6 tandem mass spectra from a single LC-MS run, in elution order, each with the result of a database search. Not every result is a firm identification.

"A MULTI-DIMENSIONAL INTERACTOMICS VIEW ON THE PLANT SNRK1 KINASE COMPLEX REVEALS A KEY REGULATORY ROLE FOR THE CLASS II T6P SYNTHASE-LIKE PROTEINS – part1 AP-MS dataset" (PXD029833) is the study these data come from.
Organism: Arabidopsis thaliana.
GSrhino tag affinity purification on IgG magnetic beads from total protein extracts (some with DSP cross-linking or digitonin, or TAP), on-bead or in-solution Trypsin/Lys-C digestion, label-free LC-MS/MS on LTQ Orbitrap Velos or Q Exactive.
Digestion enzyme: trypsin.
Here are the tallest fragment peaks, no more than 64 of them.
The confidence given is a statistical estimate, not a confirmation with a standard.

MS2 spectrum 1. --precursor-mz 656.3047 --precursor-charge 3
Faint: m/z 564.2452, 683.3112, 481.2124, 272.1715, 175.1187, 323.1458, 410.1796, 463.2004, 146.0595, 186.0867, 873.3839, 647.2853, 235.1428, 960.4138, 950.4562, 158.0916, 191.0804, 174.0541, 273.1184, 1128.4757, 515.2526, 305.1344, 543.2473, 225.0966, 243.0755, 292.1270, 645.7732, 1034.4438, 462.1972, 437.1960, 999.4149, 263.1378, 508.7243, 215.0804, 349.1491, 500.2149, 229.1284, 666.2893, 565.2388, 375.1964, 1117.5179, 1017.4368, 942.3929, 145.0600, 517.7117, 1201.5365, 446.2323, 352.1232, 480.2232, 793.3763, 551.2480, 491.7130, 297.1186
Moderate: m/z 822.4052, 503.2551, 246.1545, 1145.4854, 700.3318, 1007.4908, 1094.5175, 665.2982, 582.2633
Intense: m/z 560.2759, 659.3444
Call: no confident match
Neutral mass: 1965.892 Da

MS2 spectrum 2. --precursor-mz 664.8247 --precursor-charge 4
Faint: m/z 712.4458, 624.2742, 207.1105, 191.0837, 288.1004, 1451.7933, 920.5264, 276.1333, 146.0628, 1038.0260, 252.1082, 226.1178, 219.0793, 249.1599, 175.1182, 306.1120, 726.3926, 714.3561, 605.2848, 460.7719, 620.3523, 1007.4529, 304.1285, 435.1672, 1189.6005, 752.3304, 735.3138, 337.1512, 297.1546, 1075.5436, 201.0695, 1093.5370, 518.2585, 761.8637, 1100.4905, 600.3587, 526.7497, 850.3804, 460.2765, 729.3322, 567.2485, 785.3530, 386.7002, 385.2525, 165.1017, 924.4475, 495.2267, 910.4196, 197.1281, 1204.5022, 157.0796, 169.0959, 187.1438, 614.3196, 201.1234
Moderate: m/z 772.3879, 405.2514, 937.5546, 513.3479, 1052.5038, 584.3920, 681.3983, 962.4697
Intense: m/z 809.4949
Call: no peptide assigned
Neutral mass: 2655.270 Da

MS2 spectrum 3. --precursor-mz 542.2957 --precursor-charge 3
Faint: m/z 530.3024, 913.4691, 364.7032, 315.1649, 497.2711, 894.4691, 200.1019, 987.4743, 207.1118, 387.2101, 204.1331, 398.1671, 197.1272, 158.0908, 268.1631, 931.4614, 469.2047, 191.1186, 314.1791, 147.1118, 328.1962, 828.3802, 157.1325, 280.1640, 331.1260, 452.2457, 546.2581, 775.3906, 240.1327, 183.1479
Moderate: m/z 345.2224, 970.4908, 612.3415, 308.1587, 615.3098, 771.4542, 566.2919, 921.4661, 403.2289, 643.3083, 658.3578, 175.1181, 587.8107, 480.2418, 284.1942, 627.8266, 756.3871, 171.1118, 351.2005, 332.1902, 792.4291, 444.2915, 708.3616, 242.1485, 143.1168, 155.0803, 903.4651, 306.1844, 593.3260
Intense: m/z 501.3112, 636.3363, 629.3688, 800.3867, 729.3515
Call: no peptide assigned
Neutral mass: 1623.865 Da

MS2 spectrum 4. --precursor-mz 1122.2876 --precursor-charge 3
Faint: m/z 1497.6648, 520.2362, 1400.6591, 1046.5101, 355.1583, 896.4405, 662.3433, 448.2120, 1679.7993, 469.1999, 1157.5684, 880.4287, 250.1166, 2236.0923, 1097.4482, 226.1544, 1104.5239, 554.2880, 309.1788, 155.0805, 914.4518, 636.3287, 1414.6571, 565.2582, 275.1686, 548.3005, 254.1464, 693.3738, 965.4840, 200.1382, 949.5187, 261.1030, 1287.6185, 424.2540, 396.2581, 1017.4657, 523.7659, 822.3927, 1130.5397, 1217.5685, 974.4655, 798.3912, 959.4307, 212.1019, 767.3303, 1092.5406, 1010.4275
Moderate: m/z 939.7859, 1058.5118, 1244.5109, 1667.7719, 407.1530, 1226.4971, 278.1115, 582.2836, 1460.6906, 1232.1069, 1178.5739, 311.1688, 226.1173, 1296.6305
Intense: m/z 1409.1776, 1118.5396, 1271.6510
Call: unknown
Neutral mass: 3363.841 Da

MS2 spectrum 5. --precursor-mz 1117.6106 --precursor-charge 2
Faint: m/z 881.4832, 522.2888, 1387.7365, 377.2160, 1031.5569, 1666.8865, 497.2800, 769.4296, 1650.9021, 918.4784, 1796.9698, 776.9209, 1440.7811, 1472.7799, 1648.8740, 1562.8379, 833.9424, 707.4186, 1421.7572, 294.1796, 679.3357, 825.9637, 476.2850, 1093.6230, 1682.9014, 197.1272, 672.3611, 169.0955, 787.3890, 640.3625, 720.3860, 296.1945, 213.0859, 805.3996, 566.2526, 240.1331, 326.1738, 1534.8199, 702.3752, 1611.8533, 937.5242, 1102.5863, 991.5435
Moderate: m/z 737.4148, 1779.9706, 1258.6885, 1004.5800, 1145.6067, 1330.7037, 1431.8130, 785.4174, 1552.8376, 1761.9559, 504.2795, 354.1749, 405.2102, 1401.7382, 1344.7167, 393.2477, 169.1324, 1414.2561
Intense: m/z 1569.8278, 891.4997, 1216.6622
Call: AALTSLDMPLQGVSLPPPLADK (confidence 0.65)
Neutral mass: 2233.207 Da
Assigned peaks:
mz,ion
640.3625,y6
672.3611,b7
707.4186,y14-H2O++
720.3860,y7-NH3
737.4148,y7
937.5242,y9
1093.6230,y11
1431.8130,y14
1562.8379,y15

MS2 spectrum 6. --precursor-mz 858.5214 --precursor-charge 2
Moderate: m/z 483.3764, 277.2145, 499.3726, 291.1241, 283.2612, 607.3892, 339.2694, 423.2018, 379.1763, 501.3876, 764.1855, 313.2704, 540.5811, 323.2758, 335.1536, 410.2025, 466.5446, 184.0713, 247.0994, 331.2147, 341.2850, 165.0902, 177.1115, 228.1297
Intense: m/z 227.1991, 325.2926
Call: no reliable match
Neutral mass: 1715.028 Da